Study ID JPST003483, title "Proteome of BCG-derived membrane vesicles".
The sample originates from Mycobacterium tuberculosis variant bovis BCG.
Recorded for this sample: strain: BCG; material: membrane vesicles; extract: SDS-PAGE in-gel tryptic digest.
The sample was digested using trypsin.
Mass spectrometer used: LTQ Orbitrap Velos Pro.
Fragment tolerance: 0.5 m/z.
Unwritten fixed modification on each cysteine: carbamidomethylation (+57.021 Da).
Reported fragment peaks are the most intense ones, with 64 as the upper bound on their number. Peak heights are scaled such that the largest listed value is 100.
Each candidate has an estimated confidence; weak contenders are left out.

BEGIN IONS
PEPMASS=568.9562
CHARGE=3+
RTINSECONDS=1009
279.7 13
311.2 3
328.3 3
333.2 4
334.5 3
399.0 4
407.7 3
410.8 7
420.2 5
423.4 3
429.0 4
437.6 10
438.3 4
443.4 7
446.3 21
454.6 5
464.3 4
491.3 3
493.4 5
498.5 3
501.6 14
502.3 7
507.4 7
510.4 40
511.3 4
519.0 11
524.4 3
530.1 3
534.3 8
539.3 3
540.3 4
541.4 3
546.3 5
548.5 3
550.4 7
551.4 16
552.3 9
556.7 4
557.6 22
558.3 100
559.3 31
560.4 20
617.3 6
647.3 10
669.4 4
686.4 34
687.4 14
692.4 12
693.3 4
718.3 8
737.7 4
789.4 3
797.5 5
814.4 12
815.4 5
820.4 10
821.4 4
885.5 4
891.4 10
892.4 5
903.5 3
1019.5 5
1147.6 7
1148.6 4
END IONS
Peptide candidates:
#1 ANQHLQQAQQPQTGR - 0.99
Mods: none
Theoretical neutral mass: 1703.8452 Da
Share of listed intensity explained: 58%
Cleavages seen: 6 of 14
Protein: UPF0603 protein Rv2345 (Rv2345, P9WFJ5)
Measured neutral mass: 1703.847 Da
Assignments: [(333.2, "y3"), (558.3, "y5"), (279.7, "y5(2+)"), (686.4, "y6"), (814.4, "y7"), (407.7, "y7(2+)"), (885.5, "y8"), (692.4, "b6"), (820.4, "b7"), (410.8, "b7(2+)"), (891.4, "b8"), (446.3, "b8(2+)"), (1019.5, "b9"), (510.4, "b9(2+)"), (1147.6, "b10"), (540.3, "y5-H2O"), (546.3, "b5-H2O"), (559.3, "y5 13C"), (687.4, "y6 13C"), (693.3, "b6 13C"), (815.4, "y7 13C"), (821.4, "b7 13C"), (892.4, "b8 13C"), (1148.6, "b10 13C")]